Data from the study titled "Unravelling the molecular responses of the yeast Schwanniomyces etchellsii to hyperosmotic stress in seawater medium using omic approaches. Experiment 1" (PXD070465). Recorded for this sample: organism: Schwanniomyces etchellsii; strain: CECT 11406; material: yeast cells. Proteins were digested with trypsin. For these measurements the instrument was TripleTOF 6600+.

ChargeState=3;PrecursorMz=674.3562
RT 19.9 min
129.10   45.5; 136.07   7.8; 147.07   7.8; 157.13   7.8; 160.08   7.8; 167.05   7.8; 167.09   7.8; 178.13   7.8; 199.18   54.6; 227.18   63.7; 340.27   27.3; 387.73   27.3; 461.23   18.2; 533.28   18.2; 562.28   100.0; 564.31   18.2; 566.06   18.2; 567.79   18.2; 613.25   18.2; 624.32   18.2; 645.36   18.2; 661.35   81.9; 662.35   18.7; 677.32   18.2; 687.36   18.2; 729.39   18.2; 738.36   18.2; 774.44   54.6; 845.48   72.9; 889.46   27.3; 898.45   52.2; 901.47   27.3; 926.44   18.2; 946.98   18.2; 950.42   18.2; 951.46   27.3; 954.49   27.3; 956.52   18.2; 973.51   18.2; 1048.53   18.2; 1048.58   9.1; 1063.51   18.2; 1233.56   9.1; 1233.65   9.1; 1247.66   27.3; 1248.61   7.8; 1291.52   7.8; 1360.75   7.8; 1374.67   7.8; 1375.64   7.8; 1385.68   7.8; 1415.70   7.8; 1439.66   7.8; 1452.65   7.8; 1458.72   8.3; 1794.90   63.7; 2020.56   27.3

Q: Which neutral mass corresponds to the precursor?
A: Applying (m/z − 1.00728) × 3 yields 2020.047 Da.

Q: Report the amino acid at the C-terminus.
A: K = lysine.

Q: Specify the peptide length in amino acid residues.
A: A total of 19 residues.

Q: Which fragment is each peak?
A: y1-H2O+ (129.10), y3++ (167.09), a2+ (199.18), b2+ (227.18), y7++ (387.73), y4+ (461.23), y5+ (562.28), b12++ (624.32), y6+ (661.35), y7+ (774.44), y8+ (845.48), y18++ (954.49), y9-NH3+ (956.52), y9+ (973.51), b10+ (1048.53), b12+ (1247.66), y13+ (1374.67), y17+ (1794.90)

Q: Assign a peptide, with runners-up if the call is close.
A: IILLGHGNDDQALVTQGEK (fairly high)

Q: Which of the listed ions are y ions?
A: y3, y4, y5, y6, y7, y8, y9, y13, y17 and y18.

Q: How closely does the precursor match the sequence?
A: Calculated m/z 674.3602 implies an error of -6.0 ppm.